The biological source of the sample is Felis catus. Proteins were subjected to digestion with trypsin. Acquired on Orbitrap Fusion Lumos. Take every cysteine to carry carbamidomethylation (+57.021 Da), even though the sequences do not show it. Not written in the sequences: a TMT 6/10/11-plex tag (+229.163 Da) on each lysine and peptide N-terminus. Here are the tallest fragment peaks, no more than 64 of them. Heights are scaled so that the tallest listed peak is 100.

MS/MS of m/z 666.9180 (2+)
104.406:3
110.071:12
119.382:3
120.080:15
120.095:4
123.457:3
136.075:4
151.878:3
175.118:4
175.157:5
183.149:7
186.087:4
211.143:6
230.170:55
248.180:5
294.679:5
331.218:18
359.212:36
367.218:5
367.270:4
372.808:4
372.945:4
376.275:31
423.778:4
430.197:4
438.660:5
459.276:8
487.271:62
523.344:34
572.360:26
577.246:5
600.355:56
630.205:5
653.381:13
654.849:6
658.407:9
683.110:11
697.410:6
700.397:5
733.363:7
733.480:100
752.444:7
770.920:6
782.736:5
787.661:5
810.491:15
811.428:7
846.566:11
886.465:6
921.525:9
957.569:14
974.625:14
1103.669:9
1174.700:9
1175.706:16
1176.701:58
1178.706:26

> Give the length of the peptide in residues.
The peptide has 7 residues.

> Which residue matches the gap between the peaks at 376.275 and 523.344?
The observed gap, 147.069, agrees with the residue mass of phenylalanine (F), 147.068.

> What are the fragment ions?
y(1) at 376.275; y(2) at 523.344; y(4) at 733.480; y(5) at 846.566; y(6) at 974.625; b(1) at 359.212; b(2) at 487.271; b(3) at 600.355; b(4) at 697.410; b(5) at 810.491; b(6) at 957.569; a(1) at 331.218; a(2) at 459.276; a(3) at 572.360; prec-NH3(2+) at 658.407; int. LP-CO at 183.149; int. LP at 211.143; imm F at 120.080; tag ion at 230.170

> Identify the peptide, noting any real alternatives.
EQLPIFK 99%

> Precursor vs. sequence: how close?
That is an error of -0.3 ppm, since the calculated m/z is 666.9182.

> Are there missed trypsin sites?
Missed sites: 0.

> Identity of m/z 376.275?
The peak at m/z 376.275 is the ion y(1), which here means the last residue (K), charge 1+.

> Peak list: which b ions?
b1, b2, b3, b4, b5 and b6.